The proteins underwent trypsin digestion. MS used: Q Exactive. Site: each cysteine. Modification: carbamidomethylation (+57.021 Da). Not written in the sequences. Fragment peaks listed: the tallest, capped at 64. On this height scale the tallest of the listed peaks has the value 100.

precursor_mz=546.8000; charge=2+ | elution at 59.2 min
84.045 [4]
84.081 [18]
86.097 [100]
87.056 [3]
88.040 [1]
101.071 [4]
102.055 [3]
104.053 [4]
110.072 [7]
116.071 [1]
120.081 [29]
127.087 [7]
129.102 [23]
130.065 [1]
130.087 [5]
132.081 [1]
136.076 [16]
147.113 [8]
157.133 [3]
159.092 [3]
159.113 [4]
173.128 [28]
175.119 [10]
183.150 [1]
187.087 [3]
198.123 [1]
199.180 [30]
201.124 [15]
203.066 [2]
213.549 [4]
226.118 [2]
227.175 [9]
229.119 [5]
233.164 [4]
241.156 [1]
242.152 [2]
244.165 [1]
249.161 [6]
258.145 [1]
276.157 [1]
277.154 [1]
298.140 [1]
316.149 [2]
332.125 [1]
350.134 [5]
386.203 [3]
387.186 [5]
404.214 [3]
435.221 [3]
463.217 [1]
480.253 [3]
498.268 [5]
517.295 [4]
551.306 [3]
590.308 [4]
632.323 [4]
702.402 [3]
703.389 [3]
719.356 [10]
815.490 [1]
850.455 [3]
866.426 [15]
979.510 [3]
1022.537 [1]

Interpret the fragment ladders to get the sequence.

The uncharged mass of the precursor at m/z 546.8000 (2+) is 1091.585 Da.

Starting from water plus a proton (19.018), the y series reads from the C-terminus:
y1 147.113: +128.095 = K
y2 276.157: +129.044 = E
y3 404.214: +128.057 = Q
y4 517.295: +113.081 = L/I
y5 632.323: +115.028 = D
y6 719.356: +87.033 = S
y7 866.426: +147.070 = F
y8 979.510: +113.084 = L/I
From the last y ion up to MH+: 113.08 = L/I

The matched peptide reads LLFSDIQEK and has a calculated mass of 1091.586 Da. Caveat: nothing in these steps tells L from I.

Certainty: high, 99%
Fragment ions:
| m/z | ion |
|---|---|
| 86.097 | immonium L/I |
| 199.180 | a2 |
| 120.081 | immonium F |
| 129.102 | y1-H2O |
| 84.081 | immonium K-NH3 |
| 201.124 | internal-DI-CO |
| 866.426 | y7 |
| 719.356 | y6 |
| 227.175 | b2 |
| 147.113 | y1 |
| 229.119 | internal-DI |
| 130.087 | y1-NH3 |
| 350.134 | internal-FSD |
| 387.186 | y3-NH3 |
| 517.295 | y4 |
| 101.071 | immonium Q |
| 84.045 | immonium E-H2O |
| 632.323 | y5 |
| 386.203 | y3-H2O |
| 404.214 | y3 |
| 102.055 | immonium E |
| 979.510 | y8 |
| 316.149 | internal-SDI |
| 242.152 | internal-IQ |
| 203.066 | internal-SD |
| 258.145 | y2-H2O |
| 276.157 | y2 |
| 298.140 | internal-SDI-H2O |
| 88.040 | immonium D |
| 332.125 | internal-FSD-H2O |
| 463.217 | internal-LFSD |